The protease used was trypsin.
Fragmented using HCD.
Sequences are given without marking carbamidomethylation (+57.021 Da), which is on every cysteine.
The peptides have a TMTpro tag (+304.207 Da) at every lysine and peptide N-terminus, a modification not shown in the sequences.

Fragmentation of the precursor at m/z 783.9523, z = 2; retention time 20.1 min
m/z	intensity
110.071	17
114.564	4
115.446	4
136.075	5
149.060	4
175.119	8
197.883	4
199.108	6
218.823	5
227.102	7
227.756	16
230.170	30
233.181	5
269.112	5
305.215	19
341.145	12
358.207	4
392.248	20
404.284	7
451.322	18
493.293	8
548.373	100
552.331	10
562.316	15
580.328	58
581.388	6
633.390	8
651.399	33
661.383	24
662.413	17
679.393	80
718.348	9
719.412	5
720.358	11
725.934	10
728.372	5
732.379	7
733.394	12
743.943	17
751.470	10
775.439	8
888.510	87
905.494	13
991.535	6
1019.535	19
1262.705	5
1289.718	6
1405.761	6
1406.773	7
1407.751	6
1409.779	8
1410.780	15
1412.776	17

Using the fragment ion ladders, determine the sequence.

In neutral form, the 2+ precursor at m/z 783.9523 has a mass of 1565.890 Da.

y ladder (C-terminus first), start = water + proton (19.018):
y1 451.322: +432.304 = K(+304.21)
y2 548.373: +97.051 = P
y3 662.413: +114.040 = N
y5 888.510: +226.097 = perhaps E + P (order unknown)
Last y -> MH+ (whole peptide): 678.39 = a stretch of undetermined residues

b ladder (N-terminus first), start = proton (1.007):
b1 392.248: +391.241 = S with the terminal +304.21
b2 493.293: +101.045 = T
b3 580.328: +87.035 = S
b4 679.393: +99.065 = V
b6 905.494: +226.101 = perhaps E + P (order unknown)
b7 1019.535: +114.041 = N
The last b ion falls 529.35 short of MH+ minus water, which corresponds to perhaps K(+304.21) + P (order unknown)

That gives STSV(226.101 Da)NPK; these steps do not settle the rest.

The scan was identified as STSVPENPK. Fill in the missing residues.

Gap 226.101 -> PE (226.095)
Peptide mass: 1565.891 Da (calculated).

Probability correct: 99%
What each peak is:
451.322 → y1
548.373 → y2
662.413 → y3
888.510 → y5
392.248 → b1
493.293 → b2
580.328 → b3
679.393 → b4
905.494 → b6
1019.535 → b7
562.316 → b3-H2O
661.383 → b4-H2O
552.331 → a3
651.399 → a4
991.535 → a7
775.439 → p-NH3(2+)
199.108 → int. PE-CO
227.102 → int. PE
341.145 → int. PEN
305.215 → intact tag